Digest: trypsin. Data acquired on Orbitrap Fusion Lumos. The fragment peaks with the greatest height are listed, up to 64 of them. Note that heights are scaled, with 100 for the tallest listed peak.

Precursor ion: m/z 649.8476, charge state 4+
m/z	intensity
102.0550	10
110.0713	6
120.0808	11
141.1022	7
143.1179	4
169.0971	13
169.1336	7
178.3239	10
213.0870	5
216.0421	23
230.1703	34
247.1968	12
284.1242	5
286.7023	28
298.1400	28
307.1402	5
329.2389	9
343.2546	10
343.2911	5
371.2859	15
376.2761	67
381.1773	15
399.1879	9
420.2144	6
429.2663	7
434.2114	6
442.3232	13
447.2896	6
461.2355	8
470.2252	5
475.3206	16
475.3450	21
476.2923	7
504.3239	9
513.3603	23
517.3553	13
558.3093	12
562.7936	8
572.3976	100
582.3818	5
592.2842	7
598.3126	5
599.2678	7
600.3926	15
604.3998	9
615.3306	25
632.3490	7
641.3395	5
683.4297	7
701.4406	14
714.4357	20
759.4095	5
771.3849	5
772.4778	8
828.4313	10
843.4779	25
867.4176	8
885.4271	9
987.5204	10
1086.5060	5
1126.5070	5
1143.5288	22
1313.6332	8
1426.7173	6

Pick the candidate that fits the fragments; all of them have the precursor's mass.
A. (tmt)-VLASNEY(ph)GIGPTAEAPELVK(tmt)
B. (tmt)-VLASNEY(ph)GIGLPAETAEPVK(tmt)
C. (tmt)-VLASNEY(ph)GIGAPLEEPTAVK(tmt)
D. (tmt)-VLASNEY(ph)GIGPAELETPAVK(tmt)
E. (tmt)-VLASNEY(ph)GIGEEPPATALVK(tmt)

Candidate B, (tmt)-VLASNEY(ph)GIGLPAETAEPVK(tmt). How many b and y ions does each candidate match? 11 for A, 16 for B, 11 for C, 11 for D and 11 for E.

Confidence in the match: 99%
Matched peaks: E immonium = 102.0550, internal PA-CO = 141.1022, internal PA = 169.0971, Y(ph) immonium = 216.0421, intact tag = 230.1703, y3++ = 286.7023, internal PAE = 298.1400, b1 = 329.2389, y1 = 376.2761, internal PAET = 399.1879, b2 = 442.3232, internal PAETA = 470.2252, y2 = 475.3450, b3 = 513.3603, y3 = 572.3976, b4-H2O = 582.3818, internal PAETAE = 599.2678, b4 = 600.3926, y4-H2O = 683.4297, y4 = 701.4406, b5 = 714.4357, y5 = 772.4778, b6 = 843.4779, b7 = 1086.5060, b8-NH3 = 1126.5070, b8 = 1143.5288, b10 = 1313.6332, b11 = 1426.7173